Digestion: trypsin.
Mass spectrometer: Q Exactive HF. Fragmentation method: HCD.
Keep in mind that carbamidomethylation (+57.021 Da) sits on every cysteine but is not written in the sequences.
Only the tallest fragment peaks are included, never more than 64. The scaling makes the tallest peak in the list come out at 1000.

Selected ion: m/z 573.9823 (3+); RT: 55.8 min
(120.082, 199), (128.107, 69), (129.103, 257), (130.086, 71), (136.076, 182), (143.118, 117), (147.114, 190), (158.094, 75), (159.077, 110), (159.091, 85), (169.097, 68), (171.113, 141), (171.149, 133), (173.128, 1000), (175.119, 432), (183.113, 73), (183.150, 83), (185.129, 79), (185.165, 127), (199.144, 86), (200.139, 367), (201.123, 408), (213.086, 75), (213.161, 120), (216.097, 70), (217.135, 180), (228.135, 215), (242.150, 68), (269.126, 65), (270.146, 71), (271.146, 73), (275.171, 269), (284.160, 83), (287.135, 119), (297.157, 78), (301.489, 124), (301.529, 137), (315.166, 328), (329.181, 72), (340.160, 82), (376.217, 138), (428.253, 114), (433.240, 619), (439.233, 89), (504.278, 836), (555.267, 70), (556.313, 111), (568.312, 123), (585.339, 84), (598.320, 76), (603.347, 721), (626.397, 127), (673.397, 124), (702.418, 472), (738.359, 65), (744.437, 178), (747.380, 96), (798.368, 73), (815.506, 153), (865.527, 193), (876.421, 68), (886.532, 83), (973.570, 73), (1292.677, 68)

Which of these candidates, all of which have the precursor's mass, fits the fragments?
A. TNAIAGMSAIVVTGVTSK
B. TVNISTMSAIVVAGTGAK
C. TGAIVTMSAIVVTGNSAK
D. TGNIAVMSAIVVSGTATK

Answer: B, TVNISTMSAIVVAGTGAK.

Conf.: very high
What each peak is: a2 173.128, y6 504.278, y7 603.347, y5 433.240, y8 702.418, b2 201.123, y2-18 200.139, b3 315.166, y3 275.171, y1-18 129.103, int(NI) 228.135, y1 147.114, y9 815.506, int(VA) 171.113, y4 376.217, int(VV-28) 171.149, int(IV-28) 185.165, precursor-17(3+) 568.312, int(IV) 213.161, int(AGTG) 287.135, int(VA-28) 143.118, b4 428.253, int(SA) 159.077, b7 747.380, int(VV) 199.144, y7-18 585.339, y10 886.532, int(AI) 185.129, b3-18 297.157, b6-18 598.320, y11 973.570, b2-18 183.113, int(VAGT) 329.181, y1-17 130.086, int(GTG) 216.097, y14 1292.677